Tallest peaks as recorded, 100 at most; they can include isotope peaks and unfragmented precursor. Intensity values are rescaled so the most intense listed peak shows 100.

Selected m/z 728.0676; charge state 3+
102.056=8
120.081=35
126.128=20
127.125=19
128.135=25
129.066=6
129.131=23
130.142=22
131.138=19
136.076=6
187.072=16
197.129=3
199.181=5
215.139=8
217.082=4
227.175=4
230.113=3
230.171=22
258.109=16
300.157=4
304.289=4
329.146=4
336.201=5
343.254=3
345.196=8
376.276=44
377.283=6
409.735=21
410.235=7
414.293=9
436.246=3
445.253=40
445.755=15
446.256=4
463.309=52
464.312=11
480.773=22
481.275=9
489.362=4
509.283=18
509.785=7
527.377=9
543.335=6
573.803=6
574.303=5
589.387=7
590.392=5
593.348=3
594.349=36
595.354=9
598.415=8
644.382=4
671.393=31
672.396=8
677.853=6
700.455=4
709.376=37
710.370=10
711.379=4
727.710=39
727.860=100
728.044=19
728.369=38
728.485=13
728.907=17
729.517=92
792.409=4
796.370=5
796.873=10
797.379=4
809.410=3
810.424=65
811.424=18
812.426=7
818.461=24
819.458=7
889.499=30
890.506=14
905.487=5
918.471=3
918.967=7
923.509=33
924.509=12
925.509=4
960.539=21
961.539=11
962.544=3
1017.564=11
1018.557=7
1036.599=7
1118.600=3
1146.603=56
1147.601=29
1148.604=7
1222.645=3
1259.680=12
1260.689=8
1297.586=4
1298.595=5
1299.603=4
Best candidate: (+229.16)-LAEQFAAGEIITDMSK(+229.16) [high, 99%]
Modified residues: a TMT 6/10/11-plex tag on the N-terminus and a TMT 6/10/11-plex tag on K16
Molecular formula: C91[13C]8H162N20[15N]2O30S
Calculated monoisotopic mass: 2181.1757 Da
Share of listed intensity explained: 59%
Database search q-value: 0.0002
Residues whose order the peaks leave open: none
Fragment annotation: 376.276 y1; 463.309 y2; 594.349 y3; 709.376 y4; 810.424 y5; 923.509 y6; 1036.599 y7; 1222.645 y9; 343.254 b1; 414.293 b2; 543.335 b3; 671.393 b4; 818.461 b5; 889.499 b6; 960.539 b7; 1017.564 b8; 1146.603 b9; 1259.680 b10; 792.409 y5-18; 1118.600 a9; 129.066 AG internal; 187.072 GE internal; 197.129 IT-18 internal; 199.181 II-28 internal; 215.139 IT internal; 217.082 TD internal; 227.175 II internal; 230.113 EQ-28 internal; 258.109 EQ internal; 300.157 GEI internal; 329.146 AEQ internal; 102.056 immonium E; 120.081 immonium F; 230.171 tag ion; 126.128 reporter; 127.125 reporter; 128.135 reporter; 129.131 reporter; 130.142 reporter; 131.138 reporter; 377.283 y1+i; 464.312 y2+i; 595.354 y3+i; 672.396 b4+i; 811.424 y5+i; 812.426 y5+2i; 819.458 b5+i; 890.506 b6+i; 924.509 y6+i; 925.509 y6+2i; 961.539 b7+i; 962.544 b7+2i; 1147.601 b9+i; 1148.604 b9+2i; 1260.689 b10+i

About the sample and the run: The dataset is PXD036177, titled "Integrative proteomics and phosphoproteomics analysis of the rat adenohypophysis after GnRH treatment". The sample was prepared from Rattus norvegicus. The sample: material: adenohypophysis; multiplexed conditions: negative control and GnRH (gonadorelin) treated. Proteins were subjected to digestion with trypsin. Note that the data were acquired on Q Exactive HF with HCD fragmentation.